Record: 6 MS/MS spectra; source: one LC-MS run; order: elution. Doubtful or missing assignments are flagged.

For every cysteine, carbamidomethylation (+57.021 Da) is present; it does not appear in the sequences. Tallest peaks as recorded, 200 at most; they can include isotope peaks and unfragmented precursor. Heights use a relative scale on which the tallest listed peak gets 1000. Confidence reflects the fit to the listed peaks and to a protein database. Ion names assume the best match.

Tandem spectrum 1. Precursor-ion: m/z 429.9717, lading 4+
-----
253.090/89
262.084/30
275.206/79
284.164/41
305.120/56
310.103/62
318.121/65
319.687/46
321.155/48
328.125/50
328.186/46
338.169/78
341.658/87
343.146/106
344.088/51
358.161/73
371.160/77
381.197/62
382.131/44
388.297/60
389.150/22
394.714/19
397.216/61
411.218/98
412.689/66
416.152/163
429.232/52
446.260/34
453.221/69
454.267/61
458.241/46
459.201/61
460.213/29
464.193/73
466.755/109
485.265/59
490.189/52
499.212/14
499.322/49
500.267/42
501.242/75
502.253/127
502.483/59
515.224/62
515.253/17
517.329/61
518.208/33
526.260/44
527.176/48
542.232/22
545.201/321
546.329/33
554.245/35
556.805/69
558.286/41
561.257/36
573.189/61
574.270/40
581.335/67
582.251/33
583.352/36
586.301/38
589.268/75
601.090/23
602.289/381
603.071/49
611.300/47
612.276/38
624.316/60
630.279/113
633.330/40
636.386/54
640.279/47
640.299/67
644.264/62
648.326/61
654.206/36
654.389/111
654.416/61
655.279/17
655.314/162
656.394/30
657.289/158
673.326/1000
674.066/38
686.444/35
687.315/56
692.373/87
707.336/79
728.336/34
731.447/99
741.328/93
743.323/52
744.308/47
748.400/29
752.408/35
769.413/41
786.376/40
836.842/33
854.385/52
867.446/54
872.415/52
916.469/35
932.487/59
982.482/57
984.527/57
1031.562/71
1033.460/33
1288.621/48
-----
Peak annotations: 275.206 [y2]; 388.297 [y3]; 517.329 [y4]; 654.389 [y5]; 769.413 [y6]; 932.487 [y7]; 1031.562 [y8]; 1288.621 [y10]; 328.186 [b3]; 589.268 [b5]; 499.322 [y4-H2O]; 636.386 [y5-H2O]; 752.408 [y6-NH3]; 411.218 [b4-H2O]
Proposed peptides:
1. VEVTCPVYDHEIKK (confidence 90%)
Bonds covered: 10 of 13; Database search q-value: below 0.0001

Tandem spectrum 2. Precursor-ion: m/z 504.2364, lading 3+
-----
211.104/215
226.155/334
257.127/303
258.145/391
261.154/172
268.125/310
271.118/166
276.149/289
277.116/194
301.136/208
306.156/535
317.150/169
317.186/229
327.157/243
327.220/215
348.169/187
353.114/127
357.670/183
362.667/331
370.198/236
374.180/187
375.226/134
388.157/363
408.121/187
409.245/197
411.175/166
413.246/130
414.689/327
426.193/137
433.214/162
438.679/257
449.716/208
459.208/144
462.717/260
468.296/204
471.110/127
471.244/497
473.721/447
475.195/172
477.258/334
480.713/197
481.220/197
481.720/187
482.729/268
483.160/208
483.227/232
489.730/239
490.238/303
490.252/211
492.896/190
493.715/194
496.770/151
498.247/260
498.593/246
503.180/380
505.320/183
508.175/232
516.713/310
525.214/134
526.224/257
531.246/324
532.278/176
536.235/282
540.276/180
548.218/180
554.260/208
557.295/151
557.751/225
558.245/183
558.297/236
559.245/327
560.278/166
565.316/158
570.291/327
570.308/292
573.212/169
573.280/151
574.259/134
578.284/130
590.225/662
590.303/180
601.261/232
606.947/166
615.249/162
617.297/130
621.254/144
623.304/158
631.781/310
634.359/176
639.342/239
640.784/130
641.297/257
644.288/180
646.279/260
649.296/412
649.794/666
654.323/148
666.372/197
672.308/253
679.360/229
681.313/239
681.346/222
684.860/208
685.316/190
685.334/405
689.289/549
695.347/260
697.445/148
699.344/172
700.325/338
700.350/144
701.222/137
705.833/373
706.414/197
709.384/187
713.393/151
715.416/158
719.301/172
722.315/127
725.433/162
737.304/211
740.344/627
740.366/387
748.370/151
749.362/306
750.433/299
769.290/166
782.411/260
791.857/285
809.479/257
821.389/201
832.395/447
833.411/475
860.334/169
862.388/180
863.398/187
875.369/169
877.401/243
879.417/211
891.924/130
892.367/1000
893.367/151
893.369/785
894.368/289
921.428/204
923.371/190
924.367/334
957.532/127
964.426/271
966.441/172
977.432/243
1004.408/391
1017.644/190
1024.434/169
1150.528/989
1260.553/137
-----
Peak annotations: 375.226 [y3]; 490.252 [y4]; 740.344 [y6]; 877.401 [y7]; 964.426 [y8]; 482.729 [y8++]; 1150.528 [y9]; 649.296 [y10++]; 258.145 [y2-H2O]; 473.721 [y8-H2O++]; 640.784 [y10-NH3++]; 459.208 [b7-NH3++]; 1004.408 [b8-NH3]; 483.227 [y8++ isotope]
Proposed peptides:
1. NVFWSHYSDVEK (confidence 90%)
Bonds covered: 7 of 11; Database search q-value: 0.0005

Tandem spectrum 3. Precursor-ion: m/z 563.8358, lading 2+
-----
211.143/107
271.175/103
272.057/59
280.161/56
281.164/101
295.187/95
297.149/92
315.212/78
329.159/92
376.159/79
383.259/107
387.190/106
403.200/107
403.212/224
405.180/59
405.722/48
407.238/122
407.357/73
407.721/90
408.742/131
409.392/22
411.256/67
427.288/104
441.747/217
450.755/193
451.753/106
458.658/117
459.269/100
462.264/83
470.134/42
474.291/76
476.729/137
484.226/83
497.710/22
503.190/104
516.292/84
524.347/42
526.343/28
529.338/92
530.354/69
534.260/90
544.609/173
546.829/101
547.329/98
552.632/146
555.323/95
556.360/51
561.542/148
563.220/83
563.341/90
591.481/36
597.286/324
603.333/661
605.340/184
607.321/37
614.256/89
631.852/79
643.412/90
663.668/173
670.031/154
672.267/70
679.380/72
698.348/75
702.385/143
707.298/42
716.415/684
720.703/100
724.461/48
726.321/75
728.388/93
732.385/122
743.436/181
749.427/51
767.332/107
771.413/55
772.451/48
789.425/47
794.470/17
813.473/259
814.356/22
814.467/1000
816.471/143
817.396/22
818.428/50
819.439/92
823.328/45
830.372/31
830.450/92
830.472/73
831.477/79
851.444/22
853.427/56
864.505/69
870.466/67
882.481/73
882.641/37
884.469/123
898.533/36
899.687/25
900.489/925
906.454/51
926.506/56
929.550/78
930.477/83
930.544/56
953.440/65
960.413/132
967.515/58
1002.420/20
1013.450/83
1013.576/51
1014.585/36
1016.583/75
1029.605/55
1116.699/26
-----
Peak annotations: 403.212 [y3]; 516.292 [y4]; 603.333 [y5]; 716.415 [y6]; 813.473 [y7]; 407.238 [y7++]; 900.489 [y8]; 450.755 [y8++]; 1013.576 [y9]; 411.256 [b4]; 524.347 [b5]; 724.461 [b7]; 882.481 [y8-H2O]; 441.747 [y8-H2O++]; 555.323 [precursor-NH3++]; 1014.585 [y9 isotope]
Proposed peptides:
1. LLSPISLPMR (confidence 99%)
Bonds covered: 7 of 9; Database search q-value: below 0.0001

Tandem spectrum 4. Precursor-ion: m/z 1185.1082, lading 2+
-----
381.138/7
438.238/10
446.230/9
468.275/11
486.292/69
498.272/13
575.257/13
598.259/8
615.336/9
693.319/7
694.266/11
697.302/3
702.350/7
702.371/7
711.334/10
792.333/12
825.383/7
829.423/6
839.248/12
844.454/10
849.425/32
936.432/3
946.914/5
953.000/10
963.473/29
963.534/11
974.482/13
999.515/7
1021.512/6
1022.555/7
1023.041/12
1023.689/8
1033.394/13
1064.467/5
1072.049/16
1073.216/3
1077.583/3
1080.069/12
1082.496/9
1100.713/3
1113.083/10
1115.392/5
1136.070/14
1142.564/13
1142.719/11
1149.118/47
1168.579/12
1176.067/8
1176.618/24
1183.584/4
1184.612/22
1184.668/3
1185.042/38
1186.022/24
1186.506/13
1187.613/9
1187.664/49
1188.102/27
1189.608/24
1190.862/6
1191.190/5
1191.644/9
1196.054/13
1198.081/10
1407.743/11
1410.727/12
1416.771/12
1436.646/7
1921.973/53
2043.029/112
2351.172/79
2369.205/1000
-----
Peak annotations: 486.292 [y4]; 615.336 [y5]; 702.371 [y6]; 849.425 [y7]; 963.473 [y8]; 1416.771 [y12]; 1021.512 [y18++]; 711.334 [b7]; 825.383 [b8]; 468.275 [y4-H2O]; 693.319 [b7-H2O]; 1064.467 [b10-NH3]; 2369.205 [precursor]
Proposed peptides:
1. VEVPDGNNQQVLINFSEPLEK (confidence 60%)
2. something unlisted (confidence 40%)

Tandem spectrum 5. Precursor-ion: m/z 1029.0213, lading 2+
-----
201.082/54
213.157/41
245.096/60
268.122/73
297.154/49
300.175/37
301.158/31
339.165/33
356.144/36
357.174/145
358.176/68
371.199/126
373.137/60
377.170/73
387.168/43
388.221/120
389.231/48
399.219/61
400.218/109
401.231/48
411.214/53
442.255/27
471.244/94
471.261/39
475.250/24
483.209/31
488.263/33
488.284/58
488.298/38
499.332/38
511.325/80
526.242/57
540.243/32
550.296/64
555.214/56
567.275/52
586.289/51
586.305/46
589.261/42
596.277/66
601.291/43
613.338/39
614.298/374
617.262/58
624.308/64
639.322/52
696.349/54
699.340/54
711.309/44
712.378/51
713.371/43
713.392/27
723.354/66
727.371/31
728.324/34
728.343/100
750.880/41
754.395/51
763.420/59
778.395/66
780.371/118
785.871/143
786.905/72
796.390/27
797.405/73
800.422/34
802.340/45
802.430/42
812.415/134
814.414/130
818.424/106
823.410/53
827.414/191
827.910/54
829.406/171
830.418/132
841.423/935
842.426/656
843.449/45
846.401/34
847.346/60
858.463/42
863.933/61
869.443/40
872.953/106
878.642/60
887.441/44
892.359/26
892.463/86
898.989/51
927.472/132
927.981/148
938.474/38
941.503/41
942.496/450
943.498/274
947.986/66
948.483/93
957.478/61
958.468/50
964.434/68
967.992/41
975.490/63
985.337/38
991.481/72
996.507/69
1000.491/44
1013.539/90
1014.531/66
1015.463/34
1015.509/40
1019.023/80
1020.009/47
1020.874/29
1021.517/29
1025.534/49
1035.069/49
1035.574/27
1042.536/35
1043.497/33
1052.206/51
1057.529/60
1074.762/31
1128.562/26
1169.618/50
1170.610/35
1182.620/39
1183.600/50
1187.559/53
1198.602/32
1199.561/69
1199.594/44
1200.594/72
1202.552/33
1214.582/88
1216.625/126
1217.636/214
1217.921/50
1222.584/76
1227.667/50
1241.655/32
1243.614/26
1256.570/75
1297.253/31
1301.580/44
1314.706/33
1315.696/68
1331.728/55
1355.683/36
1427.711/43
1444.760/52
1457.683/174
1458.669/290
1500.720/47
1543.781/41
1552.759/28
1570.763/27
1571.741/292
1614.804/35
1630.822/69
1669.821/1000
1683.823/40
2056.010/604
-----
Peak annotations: 388.221 [y4]; 858.463 [y8]; 1216.625 [y11]; 357.174 [b4]; 614.298 [b6]; 728.343 [b7]; 841.423 [b8]; 938.474 [b9]; 1199.594 [b11]; 1457.683 [b13]; 1570.763 [b14]; 1669.821 [b15]; 371.199 [y4-NH3]; 712.378 [y7-NH3]; 1198.602 [y11-H2O]; 1683.823 [y15-NH3]; 339.165 [b4-H2O]; 596.277 [b6-H2O]; 711.309 [b7-NH3]; 823.410 [b8-H2O]; 1552.759 [b14-H2O]; 586.305 [a6]; 1020.009 [precursor-H2O++]; 373.137 [internal NEE]; 387.168 [internal EAW]; 471.244 [internal EELV]; 617.262 [internal PFNEE]; 358.176 [b4 isotope]; 842.426 [b8 isotope]
Proposed peptides:
1. GVAEAWNLPFNEELVLANA (confidence 45%)
2. GVAEAWNLPFNEEIVLANA (confidence 45%)
The sequence fits with Ile and with Leu.

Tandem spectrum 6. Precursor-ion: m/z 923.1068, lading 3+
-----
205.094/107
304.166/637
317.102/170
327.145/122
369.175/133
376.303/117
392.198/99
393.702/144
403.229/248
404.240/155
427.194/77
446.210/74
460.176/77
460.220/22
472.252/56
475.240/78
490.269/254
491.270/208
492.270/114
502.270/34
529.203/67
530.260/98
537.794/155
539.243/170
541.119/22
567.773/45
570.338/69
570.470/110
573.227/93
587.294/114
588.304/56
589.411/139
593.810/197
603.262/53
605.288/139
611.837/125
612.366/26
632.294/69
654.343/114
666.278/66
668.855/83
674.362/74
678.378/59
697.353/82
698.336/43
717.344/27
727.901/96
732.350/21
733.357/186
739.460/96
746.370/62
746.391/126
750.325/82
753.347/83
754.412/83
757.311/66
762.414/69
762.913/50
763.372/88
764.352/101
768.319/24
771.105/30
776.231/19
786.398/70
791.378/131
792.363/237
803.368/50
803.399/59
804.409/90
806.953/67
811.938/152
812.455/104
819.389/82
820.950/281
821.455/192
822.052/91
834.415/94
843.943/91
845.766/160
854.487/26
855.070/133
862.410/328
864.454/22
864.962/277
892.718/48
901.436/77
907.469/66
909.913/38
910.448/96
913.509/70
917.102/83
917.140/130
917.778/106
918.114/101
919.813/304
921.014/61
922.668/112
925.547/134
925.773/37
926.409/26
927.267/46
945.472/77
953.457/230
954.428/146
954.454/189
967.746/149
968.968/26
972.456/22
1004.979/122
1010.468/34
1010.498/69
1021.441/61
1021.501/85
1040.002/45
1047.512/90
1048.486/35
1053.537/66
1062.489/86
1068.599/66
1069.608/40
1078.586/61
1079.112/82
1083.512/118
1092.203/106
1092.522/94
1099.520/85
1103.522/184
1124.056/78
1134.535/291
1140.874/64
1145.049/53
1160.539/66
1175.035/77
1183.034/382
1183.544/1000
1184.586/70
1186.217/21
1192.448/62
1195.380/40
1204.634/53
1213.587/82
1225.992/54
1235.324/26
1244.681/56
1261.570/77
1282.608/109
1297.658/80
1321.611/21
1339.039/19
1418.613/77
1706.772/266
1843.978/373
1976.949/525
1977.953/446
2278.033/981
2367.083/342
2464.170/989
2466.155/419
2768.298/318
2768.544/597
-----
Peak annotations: 732.350 [y8]; 803.399 [y9]; 1160.539 [y12]; 1261.570 [y13]; 753.347 [y15++]; 953.457 [y19++]; 1976.949 [y20]; 2278.033 [y22]; 1183.034 [y23++]; 2464.170 [y24]; 822.052 [y24+++]; 205.094 [b2]; 304.166 [b3]; 403.229 [b4]; 490.269 [b5]; 605.288 [b6]; 791.378 [b7]; 862.410 [b8]; 901.436 [b17++]; 472.252 [b5-H2O]; 587.294 [b6-H2O]; 834.415 [a8]; 917.102 [precursor-H2O+++]; 1183.544 [y23++ isotope]; 1977.953 [y20 isotope]
Proposed peptides:
1. GFVVSDWASIAEMITHGYAADAADAAK (confidence 90%)
Bonds covered: 13 of 26; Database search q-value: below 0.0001

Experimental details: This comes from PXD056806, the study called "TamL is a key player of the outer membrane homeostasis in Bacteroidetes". Species sampled: Flavobacterium johnsoniae. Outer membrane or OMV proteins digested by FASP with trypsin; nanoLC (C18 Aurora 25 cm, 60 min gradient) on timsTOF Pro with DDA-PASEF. Sample details: medium: CYE medium. Digestion enzyme: trypsin. Measured on timsTOF Pro.